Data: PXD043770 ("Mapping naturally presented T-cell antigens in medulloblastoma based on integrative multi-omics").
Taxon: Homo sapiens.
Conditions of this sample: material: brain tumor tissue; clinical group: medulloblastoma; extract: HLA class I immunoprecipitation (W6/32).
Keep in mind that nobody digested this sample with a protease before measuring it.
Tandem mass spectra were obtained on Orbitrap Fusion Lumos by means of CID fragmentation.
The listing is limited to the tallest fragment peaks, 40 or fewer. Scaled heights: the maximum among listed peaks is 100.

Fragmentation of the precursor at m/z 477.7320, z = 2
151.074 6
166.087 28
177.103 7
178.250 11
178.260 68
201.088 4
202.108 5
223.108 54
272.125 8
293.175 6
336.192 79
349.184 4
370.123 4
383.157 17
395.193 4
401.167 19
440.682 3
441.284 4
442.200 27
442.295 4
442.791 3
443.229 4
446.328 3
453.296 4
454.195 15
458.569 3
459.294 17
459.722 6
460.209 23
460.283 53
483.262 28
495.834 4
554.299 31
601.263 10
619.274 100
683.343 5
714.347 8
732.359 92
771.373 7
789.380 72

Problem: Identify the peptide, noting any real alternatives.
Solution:
1. EAAEAFLGF 99%

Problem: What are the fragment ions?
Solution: b6 at 619.274, b7 at 732.359, y3 at 336.192, b8 at 789.380, y2 at 223.108, y5 at 554.299, y4 at 483.262, y1 at 166.087, b4 at 401.167, b4-H2O at 383.157, b5-H2O at 454.195, b6-H2O at 601.263, b7-H2O at 714.347, b3 at 272.125, b8-H2O at 771.373, y6 at 683.343, b2 at 201.088

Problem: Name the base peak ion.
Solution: For m/z 619.274, the assignment is b6: the first 6 residues (EAAEAF), charge 1+.

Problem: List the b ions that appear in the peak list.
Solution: b2, b3, b4, b6, b7 and b8.

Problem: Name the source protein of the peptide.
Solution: Serine/threonine-protein kinase Sgk1 (SGK1, O00141), residues 413 to 421.